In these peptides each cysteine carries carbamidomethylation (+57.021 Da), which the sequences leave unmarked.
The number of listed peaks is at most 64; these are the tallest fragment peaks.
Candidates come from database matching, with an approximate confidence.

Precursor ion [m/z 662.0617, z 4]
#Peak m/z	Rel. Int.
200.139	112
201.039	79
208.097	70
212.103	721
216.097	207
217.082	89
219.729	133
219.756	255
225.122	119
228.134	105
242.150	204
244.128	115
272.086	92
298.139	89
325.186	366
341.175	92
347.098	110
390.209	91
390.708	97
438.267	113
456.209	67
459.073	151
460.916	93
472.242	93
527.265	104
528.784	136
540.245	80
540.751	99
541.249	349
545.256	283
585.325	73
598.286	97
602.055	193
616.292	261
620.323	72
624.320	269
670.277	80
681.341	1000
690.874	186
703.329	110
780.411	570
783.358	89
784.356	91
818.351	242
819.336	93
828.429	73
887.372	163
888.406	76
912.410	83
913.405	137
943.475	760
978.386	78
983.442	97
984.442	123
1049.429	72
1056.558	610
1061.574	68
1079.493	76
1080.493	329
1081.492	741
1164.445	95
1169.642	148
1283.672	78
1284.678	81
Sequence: KDETAASDCADTPNILYVGPHQSR (confidence 99%)
Mods: only the fixed ones
Formula: C110H173N33O41S
Precursor mass error: -0.4 ppm
Explained intensity: 63%
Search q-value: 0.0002
Peak labels: 390.209 is y3 | 527.265 is y4 | 624.320 is y5 | 681.341 is y6 | 341.175 is y6++ | 780.411 is y7 | 390.708 is y7++ | 943.475 is y8 | 472.242 is y8++ | 1056.558 is y9 | 528.784 is y9++ | 1169.642 is y10 | 585.325 is y10++ | 1283.672 is y11 | 690.874 is y12++ | 460.916 is y12+++ | 244.128 is b2 | 545.256 is b5 | 616.292 is b6 | 703.329 is b7 | 818.351 is b8 | 978.386 is b9 | 1049.429 is b10 | 1164.445 is b11 | 456.209 is b4-H2O | 598.286 is b6-H2O | 200.139 is int. NI-CO | 212.103 is int. PN | 216.097 is int. QS | 217.082 is int. DT | 228.134 is int. NI | 325.186 is int. PNI | 438.267 is int. PNIL | 1284.678 is y11 13C

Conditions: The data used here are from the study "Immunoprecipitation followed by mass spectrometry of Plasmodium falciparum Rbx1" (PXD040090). The origin of the sample is Plasmodium falciparum 3D7. Conditions of this sample: genotype: episomal PfRbx1-myc expression; treatment: Myc-Trap immunoprecipitation; extract: anti-Myc immunoprecipitate eluate. Cleavage enzyme: trypsin. MS2 spectra: HCD, acquired on Q Exactive HF.